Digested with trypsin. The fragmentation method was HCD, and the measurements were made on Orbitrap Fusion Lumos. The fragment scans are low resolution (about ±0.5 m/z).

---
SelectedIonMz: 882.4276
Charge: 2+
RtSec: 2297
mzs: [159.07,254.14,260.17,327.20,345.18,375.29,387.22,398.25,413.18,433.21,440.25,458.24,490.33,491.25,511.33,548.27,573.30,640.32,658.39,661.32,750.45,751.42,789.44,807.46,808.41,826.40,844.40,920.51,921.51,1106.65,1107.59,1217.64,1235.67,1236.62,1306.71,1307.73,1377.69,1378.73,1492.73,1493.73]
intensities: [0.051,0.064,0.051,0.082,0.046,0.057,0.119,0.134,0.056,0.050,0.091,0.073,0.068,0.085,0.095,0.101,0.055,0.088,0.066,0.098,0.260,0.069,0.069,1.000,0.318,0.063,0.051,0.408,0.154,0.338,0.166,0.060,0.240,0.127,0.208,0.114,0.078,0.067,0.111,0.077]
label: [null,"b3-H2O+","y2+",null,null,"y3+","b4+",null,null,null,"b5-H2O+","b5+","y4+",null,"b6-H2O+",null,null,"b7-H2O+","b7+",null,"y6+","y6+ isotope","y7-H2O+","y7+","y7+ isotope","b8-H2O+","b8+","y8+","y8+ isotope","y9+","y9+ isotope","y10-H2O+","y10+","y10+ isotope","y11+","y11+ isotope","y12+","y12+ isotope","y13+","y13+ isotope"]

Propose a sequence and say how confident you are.
1) GTIDAAEWIGPYDDLK | 99%

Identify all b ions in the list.
b4, b5, b7 and b8.

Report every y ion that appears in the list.
y2, y3, y4, y6, y7, y8, y9, y10, y11, y12 and y13.

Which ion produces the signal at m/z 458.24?
What appears at m/z 458.24 is b5+, namely the first 5 residues (GTIDA), charge 1+.